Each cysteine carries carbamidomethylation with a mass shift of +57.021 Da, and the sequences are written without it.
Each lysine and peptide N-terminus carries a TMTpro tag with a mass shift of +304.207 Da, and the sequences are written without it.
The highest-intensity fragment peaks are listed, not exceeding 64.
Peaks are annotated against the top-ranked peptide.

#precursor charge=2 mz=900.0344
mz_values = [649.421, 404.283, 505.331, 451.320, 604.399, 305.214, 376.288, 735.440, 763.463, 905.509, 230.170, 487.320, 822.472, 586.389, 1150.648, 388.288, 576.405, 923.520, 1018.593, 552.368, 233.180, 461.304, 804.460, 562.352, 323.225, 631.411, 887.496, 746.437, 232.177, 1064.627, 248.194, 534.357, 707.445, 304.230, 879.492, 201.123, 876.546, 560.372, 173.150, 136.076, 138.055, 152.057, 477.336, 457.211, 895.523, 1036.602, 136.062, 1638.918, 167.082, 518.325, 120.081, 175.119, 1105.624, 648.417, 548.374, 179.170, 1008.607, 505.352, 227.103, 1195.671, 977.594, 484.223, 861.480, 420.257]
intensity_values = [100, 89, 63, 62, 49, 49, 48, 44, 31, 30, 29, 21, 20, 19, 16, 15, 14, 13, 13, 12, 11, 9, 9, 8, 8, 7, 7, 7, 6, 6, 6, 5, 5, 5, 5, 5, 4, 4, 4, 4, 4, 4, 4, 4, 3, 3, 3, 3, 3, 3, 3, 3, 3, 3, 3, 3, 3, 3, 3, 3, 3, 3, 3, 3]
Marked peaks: 451.320 is y1 +K, 552.368 is y2 +T, 649.421 is y3 +P, 763.463 is y4 +N, 876.546 is y5 +I, 977.594 is y6 +T, 1064.627 is y7 +S, 1195.671 is y8 +M, 404.283 is b1 +V, 505.331 is b2 +T, 604.399 is b3 +V, 735.440 is b4 +M, 822.472 is b5 +S, 923.520 is b6 +T, 1036.602 is b7 +I, 1150.648 is b8 +N, 534.357 is y2-18, 631.411 is y3-18, 746.437 is y4-17, 487.320 is b2-18, 586.389 is b3-18, 804.460 is b5-18, 905.509 is b6-18, 1018.593 is b7-18, 376.288 is a1, 477.336 is a2, 576.405 is a3, 707.445 is a4, 895.523 is a6, 1008.607 is a7, 201.123 is int. TV, 305.214 is cleaved tag
Call: VTVMSTINPTK - 99%
Cleavages seen: 10 of 10
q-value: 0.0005
Measured neutral mass: 1798.054 Da
Order not shown by the fragments: none

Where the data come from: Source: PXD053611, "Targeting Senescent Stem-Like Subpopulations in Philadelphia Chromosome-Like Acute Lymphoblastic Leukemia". The sample material stems from Mus musculus. Sample conditions: run type: fraction series; material: leukemia cells from xenograft; health: CRLF2-rearranged Ph-like B-cell acute lymphoblastic leukemia; treatment: ruxolitinib in vivo; extract: TiO2 phosphopeptide enrichment; mixed channels: ruxolitinib 0, 3, 7, 28, 56 days in two xenograft models; fraction: 18. The enzyme used for digestion was trypsin. The measurements used Q Exactive HF as the mass spectrometer and HCD for fragmentation.